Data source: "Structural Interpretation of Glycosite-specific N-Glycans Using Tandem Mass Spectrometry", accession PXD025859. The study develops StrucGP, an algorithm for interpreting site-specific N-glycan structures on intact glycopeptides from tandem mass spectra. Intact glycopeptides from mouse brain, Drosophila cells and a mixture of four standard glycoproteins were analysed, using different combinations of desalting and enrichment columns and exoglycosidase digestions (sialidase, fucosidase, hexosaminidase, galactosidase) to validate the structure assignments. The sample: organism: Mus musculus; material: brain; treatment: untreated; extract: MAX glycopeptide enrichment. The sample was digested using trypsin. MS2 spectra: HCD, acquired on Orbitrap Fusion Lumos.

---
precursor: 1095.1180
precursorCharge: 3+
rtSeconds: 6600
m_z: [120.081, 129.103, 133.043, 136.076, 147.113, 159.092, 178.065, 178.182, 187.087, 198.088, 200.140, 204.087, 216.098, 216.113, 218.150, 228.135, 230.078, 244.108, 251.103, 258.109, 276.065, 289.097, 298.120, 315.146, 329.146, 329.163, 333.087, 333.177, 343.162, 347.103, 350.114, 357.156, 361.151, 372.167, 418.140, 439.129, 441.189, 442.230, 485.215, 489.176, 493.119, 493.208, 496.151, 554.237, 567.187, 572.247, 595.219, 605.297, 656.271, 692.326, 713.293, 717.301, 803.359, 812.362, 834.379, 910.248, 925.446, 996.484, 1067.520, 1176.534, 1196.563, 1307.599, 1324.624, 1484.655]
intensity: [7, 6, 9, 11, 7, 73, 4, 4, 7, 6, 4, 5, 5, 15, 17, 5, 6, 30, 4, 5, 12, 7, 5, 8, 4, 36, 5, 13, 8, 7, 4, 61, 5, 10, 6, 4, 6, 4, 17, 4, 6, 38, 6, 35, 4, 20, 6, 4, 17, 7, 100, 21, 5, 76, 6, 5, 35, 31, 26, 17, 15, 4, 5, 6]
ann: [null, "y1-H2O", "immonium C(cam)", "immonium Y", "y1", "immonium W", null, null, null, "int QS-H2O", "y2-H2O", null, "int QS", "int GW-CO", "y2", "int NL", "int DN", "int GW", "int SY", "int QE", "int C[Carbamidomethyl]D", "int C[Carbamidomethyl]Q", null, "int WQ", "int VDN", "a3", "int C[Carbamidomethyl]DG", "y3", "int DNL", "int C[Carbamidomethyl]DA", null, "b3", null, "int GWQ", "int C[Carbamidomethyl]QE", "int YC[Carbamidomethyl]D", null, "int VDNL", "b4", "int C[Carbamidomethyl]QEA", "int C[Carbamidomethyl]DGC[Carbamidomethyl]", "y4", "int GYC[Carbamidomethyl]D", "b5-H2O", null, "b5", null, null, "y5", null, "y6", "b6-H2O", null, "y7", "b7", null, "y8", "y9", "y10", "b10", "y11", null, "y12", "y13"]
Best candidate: [Acetyl]-AGWQSYVDNLMC[Carbamidomethyl]DGC[Carbamidomethyl]C[Carbamidomethyl]QEAAIVGYC[Carbamidomethyl]DAK (confident)
Modified residues: acetylation on the N-terminus, carbamidomethylation on C12, carbamidomethylation on C15, carbamidomethylation on C16 and carbamidomethylation on C25 | Calculated mass: 3282.3185 Da | Backbone bonds with an ion: 18 of 27 | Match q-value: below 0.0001 | Neutral mass: 3282.332 Da